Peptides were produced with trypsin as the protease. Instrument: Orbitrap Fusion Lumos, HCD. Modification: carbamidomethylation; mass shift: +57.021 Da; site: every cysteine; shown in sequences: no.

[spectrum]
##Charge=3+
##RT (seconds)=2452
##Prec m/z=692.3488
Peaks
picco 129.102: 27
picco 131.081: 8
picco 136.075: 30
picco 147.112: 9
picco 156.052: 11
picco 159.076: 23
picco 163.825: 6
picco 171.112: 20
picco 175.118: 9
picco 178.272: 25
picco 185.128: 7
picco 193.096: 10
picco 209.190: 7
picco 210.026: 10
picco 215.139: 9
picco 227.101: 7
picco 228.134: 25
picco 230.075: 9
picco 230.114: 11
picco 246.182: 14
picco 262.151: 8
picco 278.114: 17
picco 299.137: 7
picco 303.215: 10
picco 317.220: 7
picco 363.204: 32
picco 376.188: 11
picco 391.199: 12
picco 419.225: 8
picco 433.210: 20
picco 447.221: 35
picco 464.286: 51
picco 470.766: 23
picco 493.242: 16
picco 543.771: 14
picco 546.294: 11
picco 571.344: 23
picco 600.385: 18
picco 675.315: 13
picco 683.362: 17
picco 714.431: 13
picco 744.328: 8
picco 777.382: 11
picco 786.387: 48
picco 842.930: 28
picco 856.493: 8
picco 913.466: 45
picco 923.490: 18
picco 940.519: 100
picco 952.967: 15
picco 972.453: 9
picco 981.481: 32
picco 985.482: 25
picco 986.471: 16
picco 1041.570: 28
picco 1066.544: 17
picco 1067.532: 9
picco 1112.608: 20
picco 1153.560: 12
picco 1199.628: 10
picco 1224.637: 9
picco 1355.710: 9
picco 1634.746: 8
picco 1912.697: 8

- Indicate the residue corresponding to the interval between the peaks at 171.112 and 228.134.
  It works out to 57.022, which fits glycine (G) (residue mass 57.021).

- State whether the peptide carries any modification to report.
  Negative.

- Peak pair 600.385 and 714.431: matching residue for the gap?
  gap=114.046; residue=asparagine (N); residue mass=114.043

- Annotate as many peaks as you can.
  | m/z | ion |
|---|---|
| 147.11 | y1 +K |
| 303.22 | y2 +R |
| 600.39 | y5 +PTV |
| 714.43 | y6 +N |
| 940.52 | y8 +PE |
| 470.77 | y8²⁺ |
| 1041.57 | y9 +T |
| 1112.61 | y10 +A |
| 1355.71 | y12 +DQ |
| 786.39 | y14²⁺ +SE |
| 842.93 | y15²⁺ +L |
| 952.97 | y17²⁺ +GY |
| 981.48 | y18²⁺ +G |
| 171.11 | b2 +LG |
| 228.13 | b3 +G |
| 391.20 | b4 +Y |
| 129.10 | y1-H2O |
| 923.49 | y8-NH3 |
| 777.38 | y14-H2O²⁺ |
| 363.20 | a4 |
| 227.10 | internal-PE |
| 278.11 | internal-GGY |
| 136.08 | imm. Y |

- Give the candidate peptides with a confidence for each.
  LGGYLSEDQATPENPTVRK - secure

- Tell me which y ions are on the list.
  y1, y2, y5, y6, y8, y9, y10, y12, y14, y15, y17 and y18.

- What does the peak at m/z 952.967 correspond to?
  The ion observed at m/z 952.967 is y17²⁺. It represents the last 17 residues (GYLSEDQATPENPTVRK), charge 2+.

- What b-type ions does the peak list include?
  b2, b3 and b4.

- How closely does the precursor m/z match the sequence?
  theoretical_mz=692.3516; error=-4.1 ppm.